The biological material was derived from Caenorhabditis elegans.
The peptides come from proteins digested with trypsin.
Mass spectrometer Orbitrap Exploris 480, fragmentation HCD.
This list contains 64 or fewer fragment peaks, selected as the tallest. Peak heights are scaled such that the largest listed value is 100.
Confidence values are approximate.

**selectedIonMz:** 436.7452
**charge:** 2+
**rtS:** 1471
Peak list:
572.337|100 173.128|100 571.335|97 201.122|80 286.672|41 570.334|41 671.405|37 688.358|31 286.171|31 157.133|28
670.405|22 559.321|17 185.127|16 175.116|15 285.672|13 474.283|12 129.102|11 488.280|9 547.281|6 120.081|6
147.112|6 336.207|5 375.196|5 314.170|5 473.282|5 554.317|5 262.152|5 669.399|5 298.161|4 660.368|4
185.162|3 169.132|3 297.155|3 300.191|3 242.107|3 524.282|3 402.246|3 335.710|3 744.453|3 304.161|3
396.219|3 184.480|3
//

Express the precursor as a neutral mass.
The neutral mass is 871.476 Da, from (m/z − 1.00728) × 2.

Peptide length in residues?
8 residues.

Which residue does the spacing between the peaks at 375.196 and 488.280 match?
The spacing comes out at 113.084. That corresponds to leucine or isoleucine (L/I), residue mass 113.084.

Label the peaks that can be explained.
175.116 (y1 +R) | 304.161 (y2 +E) | 375.196 (y3 +A) | 488.280 (y4 +L) | 559.321 (y5 +A) | 688.358 (y6 +E) | 185.127 (b2 +AL) | 314.170 (b3 +E) | 157.133 (a2) | 286.171 (a3)

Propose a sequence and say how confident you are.
ALEALAER
Conf.: almost certain

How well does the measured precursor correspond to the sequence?
Compared with the calculated m/z (436.7454), the error amounts to -0.6 ppm.

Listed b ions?
b2 and b3.

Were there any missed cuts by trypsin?
No missed cleavages.

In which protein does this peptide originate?
E3 ubiquitin-protein ligase UBR5 (ubr-5, G5EDT9), residues 1853 to 1860.